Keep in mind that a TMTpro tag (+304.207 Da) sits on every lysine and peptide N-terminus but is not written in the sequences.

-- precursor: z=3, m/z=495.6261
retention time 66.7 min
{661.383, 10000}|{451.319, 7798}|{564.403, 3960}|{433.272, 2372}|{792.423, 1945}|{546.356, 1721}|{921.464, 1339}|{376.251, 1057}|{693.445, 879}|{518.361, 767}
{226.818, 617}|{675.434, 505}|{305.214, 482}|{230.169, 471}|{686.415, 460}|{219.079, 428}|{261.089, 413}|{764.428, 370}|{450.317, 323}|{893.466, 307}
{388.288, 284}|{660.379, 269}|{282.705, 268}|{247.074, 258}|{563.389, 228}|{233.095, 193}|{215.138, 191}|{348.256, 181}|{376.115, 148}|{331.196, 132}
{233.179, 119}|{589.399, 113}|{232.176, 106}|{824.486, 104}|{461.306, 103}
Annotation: y1 +K at 451.32; y2 +L at 564.40; y2^2 at 282.71; y3 +E at 693.45; y4 +M at 824.49; b1 +A at 376.25; b2 +G at 433.27; b3 +I at 546.36; b4 +D at 661.38; b5 +M at 792.42; b6 +E at 921.46; y3-H2O at 675.43; a1 at 348.26; a3 at 518.36; a5 at 764.43; a6 at 893.47; int(DM-CO) at 219.08; int(ME-CO) at 233.10; int(DM) at 247.07; int(ME) at 261.09; int(DME) at 376.12; intact tag at 305.21
What it could be:
1. AGIDMELK [99%]
Monoisotopic mass: 1483.8565 Da; Mass error: -0.1 ppm; Explained intensity: 91%; Bond coverage: 7 of 7; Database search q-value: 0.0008; Protein: ABC-type Dipeptide transport protein, periplasmic (dppA, Q6MQU9); Residues: 406-413; Taxon: Bdellovibrio bacteriovorus; Stretches of unproven order: none

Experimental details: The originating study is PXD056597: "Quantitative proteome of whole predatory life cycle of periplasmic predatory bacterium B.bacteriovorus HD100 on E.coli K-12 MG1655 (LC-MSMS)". Sample: Bdellovibrio bacteriovorus HD100. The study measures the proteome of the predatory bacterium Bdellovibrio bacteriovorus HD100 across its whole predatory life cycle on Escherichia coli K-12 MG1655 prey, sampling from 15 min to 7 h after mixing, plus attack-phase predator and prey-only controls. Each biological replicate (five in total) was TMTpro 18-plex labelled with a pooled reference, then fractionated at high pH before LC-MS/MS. The sample: strain: HD100 and K-12 MG1655; material: cell pellet; genotype: wild type; medium: Ca/HEPES buffer. Cleaved with trypsin. These spectra were measured on Orbitrap Fusion Lumos.